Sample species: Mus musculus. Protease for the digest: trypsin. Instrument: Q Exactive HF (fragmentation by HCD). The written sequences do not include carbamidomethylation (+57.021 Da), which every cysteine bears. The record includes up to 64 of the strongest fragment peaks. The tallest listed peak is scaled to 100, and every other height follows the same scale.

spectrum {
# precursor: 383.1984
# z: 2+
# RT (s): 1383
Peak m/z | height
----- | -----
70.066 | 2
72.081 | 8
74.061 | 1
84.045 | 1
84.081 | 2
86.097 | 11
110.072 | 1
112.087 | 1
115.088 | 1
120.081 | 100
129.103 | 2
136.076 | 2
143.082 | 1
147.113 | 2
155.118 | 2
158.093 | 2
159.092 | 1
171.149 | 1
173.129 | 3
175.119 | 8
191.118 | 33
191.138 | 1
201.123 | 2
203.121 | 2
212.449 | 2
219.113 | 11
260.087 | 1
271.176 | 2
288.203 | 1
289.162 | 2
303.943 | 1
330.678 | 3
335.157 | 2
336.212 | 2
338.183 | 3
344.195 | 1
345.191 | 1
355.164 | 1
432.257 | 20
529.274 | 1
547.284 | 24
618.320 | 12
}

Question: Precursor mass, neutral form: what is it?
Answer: With 1.00728 as the proton mass, (m/z − 1.00728) × 2 = 764.382 Da.

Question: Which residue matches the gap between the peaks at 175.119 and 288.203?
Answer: Observed 113.084, residue mass 113.084, matched to leucine or isoleucine (L/I).

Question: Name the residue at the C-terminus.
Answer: Arginine, written R.

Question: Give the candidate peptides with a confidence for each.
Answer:
1. FADGSIR | 0.99

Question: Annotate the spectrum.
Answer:
* 86.097 = imm(L/I)
* 112.087 = imm(R-NH3)
* 120.081 = imm(F)
* 158.093 = y1-NH3
* 173.129 = internal SI-CO
* 175.119 = y1
* 191.118 = a2
* 201.123 = internal SI
* 219.113 = b2
* 260.087 = internal DGS
* 271.176 = y2-NH3
* 288.203 = y2
* 432.257 = y4
* 529.274 = y5-H2O
* 547.284 = y5
* 618.320 = y6